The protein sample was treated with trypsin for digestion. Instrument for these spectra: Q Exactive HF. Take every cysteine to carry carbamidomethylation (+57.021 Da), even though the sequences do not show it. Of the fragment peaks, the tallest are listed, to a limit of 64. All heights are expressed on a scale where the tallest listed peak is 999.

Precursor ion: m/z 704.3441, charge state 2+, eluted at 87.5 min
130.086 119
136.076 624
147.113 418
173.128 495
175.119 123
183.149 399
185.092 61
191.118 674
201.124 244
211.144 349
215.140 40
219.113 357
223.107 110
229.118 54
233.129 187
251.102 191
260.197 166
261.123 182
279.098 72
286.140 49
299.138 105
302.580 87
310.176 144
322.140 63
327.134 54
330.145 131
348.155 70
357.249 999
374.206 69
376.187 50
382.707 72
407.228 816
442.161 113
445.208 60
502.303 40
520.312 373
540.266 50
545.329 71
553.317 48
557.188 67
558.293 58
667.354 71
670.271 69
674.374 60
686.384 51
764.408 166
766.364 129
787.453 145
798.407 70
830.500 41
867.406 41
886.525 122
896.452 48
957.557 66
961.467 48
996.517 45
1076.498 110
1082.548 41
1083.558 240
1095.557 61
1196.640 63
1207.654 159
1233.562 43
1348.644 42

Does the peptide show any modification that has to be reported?
Negative.

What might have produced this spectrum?
AFLDYYDIPYK
P(correct): 99%

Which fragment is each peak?
407.228 y3, 191.118 a2, 136.076 imm. Y, 147.113 y1, 520.312 y4, 219.113 b2, 310.176 y2, 130.086 y1-NH3, 442.161 DYY internal, 1076.498 y8, 798.407 y6, 374.206 IPY internal, 557.188 DYYD internal, 376.187 FLD internal, 961.467 y7, 502.303 y4-H2O

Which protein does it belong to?
Prostaglandin E synthase 2 (KK1_011738, A0A151TEM7), residues 98 to 108.

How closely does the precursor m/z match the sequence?
Computed m/z 704.3452, giving -1.5 ppm error.

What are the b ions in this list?
b2.